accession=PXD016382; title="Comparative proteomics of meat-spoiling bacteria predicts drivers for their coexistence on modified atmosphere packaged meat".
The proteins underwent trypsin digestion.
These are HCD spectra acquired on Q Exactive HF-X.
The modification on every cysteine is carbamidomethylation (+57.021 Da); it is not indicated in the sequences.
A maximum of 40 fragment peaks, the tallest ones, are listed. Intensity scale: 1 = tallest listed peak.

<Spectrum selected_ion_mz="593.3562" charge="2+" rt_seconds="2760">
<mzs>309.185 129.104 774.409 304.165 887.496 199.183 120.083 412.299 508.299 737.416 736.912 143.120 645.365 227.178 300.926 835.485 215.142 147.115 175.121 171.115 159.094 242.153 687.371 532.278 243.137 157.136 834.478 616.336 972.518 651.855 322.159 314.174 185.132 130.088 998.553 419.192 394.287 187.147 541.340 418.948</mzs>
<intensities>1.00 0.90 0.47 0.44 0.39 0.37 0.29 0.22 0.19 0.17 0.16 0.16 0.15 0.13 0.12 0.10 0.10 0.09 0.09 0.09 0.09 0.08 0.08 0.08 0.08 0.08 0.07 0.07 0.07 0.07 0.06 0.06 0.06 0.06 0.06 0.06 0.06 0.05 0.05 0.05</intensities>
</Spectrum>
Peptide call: GLKIELIDER
Posterior probability: 99%
Mods: none | Precursor neutral mass: 1184.698 Da | Residues whose order the peaks leave open: G1-L2
Interpreted peaks: y6 = 774.409, y2 = 304.165, y7 = 887.496, b4 = 412.299, y8^2 = 508.299, a2 = 143.120, y5 = 645.365, y1 = 175.121, b2 = 171.115, y4 = 532.278, y8-17 = 998.553, y3 = 419.192, b4-18 = 394.287, b5 = 541.340